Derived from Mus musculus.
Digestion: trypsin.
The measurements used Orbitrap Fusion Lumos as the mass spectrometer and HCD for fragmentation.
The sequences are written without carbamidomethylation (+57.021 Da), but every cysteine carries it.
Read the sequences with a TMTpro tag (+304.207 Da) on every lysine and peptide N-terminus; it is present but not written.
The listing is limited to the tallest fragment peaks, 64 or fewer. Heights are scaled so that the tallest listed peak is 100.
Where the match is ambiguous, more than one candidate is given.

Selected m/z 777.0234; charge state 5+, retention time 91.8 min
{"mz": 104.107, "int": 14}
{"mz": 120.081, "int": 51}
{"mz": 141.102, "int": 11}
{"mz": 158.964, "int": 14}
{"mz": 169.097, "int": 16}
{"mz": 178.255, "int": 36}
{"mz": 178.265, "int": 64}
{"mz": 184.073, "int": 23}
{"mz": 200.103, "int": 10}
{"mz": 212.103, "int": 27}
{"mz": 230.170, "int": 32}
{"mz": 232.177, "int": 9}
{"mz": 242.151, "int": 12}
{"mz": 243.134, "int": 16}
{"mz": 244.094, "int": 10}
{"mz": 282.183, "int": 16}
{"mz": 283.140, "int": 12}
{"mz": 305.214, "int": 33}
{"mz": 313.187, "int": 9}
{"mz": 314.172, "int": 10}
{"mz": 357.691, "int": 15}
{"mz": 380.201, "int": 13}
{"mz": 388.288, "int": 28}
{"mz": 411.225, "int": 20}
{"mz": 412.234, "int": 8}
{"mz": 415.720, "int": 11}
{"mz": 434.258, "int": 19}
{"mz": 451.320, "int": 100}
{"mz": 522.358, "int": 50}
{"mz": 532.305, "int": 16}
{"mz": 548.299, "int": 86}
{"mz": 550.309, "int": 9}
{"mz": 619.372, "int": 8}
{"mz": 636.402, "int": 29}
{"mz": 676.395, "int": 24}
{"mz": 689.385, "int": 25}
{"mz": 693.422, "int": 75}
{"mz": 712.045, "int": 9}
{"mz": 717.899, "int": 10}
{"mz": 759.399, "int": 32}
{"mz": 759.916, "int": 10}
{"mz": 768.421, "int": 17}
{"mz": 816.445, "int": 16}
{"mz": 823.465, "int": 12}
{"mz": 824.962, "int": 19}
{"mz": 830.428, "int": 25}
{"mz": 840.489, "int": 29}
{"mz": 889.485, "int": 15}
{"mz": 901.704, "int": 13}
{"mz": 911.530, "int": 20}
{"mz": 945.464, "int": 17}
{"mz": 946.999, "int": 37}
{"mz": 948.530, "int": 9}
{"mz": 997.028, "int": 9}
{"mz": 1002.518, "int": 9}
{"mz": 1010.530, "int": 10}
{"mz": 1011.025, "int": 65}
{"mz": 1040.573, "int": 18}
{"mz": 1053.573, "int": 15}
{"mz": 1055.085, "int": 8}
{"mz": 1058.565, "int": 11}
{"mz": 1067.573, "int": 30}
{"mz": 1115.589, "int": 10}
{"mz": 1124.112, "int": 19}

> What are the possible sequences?
ENPNAN(+0.98)KGTLEDQIIQANPALEAFGNAK [firm]

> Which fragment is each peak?
120.08: F immonium
141.10: PA-CO internal
169.10: PA internal
200.10: QA internal
212.10: NP internal
242.15: QI internal
243.13: LE internal
244.09: DQ internal
282.18: PAL internal
283.14: PNA internal
305.21: cleaved tag
313.19: IQA internal
314.17: ALE internal
411.23: PALE internal
412.23: y5-NH3++
434.26: b1+
451.32: y1+
522.36: y2+
548.30: b2+
619.37: y3-NH3+
636.40: y3+
676.40: y4-NH3+
689.39: b7++
693.42: y4+
717.90: b8++
759.40: b4+
759.92: b9-NH3++
768.42: b9++
816.45: b10-NH3++
823.47: y5-NH3+
824.96: b10++
830.43: b5+
840.49: y5+
889.49: b11++
911.53: y6+
945.46: b6+
947.00: b12++
1002.52: b13-NH3++
1011.03: b13++
1040.57: y7+
1058.57: b14-H2O++
1067.57: b14++
1115.59: b15-NH3++
1124.11: b15++

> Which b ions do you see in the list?
b1, b2, b4, b5, b6, b7, b8, b9, b10, b11, b12, b13, b14 and b15.

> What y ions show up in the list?
y1, y2, y3, y4, y5, y6 and y7.

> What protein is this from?
Myosin-6 (Myh6, Q02566), residues 208 to 235.